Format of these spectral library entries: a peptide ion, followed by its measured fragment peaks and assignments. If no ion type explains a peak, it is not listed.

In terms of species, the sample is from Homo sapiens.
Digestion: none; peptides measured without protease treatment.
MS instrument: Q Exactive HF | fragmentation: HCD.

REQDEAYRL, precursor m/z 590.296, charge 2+
84.045	97	imm. E-H2O
86.097	230	imm. L/I
112.088	168	imm. R-NH3
132.103	95	y1
136.076	383	imm. Y
271.177	230	y2-NH3
286.152	76	b2
512.213	102	b4-NH3
522.307	185	y4
524.746	345	b8++
529.239	603	b4
581.780	999	parent-NH3++
651.348	464	y5
658.282	171	b5
729.320	324	b6
892.383	155	b7
894.434	80	y7
1023.478	80	y8
Confidence: 99%

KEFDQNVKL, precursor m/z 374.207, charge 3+
84.045	797	imm. E-H2O
84.082	999	imm. K-NH3
86.097	753	imm. L/I
87.056	174	imm. N
88.040	245	imm. D
101.072	199	imm. Q
101.108	95	a1
120.081	565	imm. F
132.103	325	y1
240.135	346	b2-H2O
243.171	91	y2-NH3
258.146	114	b2
260.198	528	y2
359.267	121	y3
387.204	84	b3-H2O
405.215	185	b3
473.310	87	y4
520.242	182	b4
Confidence: 99%

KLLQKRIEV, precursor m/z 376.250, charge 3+
84.045	113	imm. E-H2O
84.082	999	imm. K-NH3
86.097	799	imm. L/I
101.072	116	imm. Q
102.056	86	imm. E
118.087	157	y1
225.161	59	b2-NH3
229.119	69	y2-H2O
370.574	120	parent-NH3+++
443.281	109	y7++
499.823	151	y8++
516.316	40	y4
644.411	70	y5
772.471	77	y6
Confidence: 99%

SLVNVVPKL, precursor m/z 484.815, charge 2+
70.066	225	imm. P
72.082	525	imm. V
84.082	50	imm. K-NH3
86.097	671	imm. L/I
87.056	43	imm. N
132.102	111	y1
173.129	999	a2
186.125	50	internal VN-CO
197.129	44	internal VP
201.124	569	b2
214.120	226	internal VN
226.156	375	internal PK
260.197	106	y2
300.192	32	b3
313.188	219	internal VNV
357.251	750	y3
456.319	114	y4
669.430	106	y6
768.500	70	y7
Confidence: 99%